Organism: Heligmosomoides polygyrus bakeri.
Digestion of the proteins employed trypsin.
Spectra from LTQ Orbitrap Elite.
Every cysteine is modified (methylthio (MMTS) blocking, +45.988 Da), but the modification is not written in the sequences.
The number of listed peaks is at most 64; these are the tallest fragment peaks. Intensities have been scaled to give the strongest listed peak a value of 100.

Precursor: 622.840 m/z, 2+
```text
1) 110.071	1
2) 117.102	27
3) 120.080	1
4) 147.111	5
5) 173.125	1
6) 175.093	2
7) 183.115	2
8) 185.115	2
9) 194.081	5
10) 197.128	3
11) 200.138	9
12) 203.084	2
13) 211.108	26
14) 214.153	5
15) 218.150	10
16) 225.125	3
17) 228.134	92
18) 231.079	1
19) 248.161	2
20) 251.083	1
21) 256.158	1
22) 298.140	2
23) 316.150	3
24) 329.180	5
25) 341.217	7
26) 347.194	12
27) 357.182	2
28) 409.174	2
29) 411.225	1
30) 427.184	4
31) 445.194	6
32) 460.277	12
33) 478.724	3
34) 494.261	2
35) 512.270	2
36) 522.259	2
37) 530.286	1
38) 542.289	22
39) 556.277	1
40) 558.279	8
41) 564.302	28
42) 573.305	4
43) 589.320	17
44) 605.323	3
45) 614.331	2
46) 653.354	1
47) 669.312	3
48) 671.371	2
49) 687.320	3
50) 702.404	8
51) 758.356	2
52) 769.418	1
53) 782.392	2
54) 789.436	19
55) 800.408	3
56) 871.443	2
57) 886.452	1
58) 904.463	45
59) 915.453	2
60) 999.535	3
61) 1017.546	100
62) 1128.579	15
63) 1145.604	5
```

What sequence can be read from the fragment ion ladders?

The precursor, m/z 622.840 with charge state 2+, has neutral mass 1243.665 Da.

The y series goes from the C-terminus, and its starting value is water plus a proton (19.018):
y1 147.111: +128.093 = K
y2 218.150: +71.039 = A
y3 347.194: +129.044 = E
y4 460.277: +113.083 = L/I
y5 589.320: +129.043 = E
y6 702.404: +113.084 = L/I
y7 789.436: +87.032 = S
y8 904.463: +115.027 = D
y9 1017.546: +113.083 = L/I
y10 1145.604: +128.058 = Q
From: last y ion; to: whole peptide (MH+); difference: 99.07 = V

In the b series, reading runs from the N-terminus and begins at a proton (1.007):
b2 228.134: +227.127 = a gap that may be A + R, or L/I + N, or Q + V (this step gives no order)
b3 341.217: +113.083 = L/I

Matched to VQLDSIEIEAK, 1243.666 Da calc. The ladders do not distinguish L from I.

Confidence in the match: confident
Fragment matches: 147.111 -> y1; 200.138 -> a2; 211.108 -> b2-NH3; 218.150 -> y2; 228.134 -> b2; 298.140 -> int. LDS-H2O; 316.150 -> int. LDS; 329.180 -> y3-H2O; 341.217 -> b3; 347.194 -> y3; 445.194 -> int. DSIE; 460.277 -> y4; 564.302 -> y10-H2O++; 573.305 -> y10++; 589.320 -> y5; 614.331 -> precursor-NH3++; 702.404 -> y6; 789.436 -> y7; 886.452 -> y8-H2O; 904.463 -> y8; 999.535 -> y9-H2O; 1017.546 -> y9; 1128.579 -> y10-NH3; 1145.604 -> y10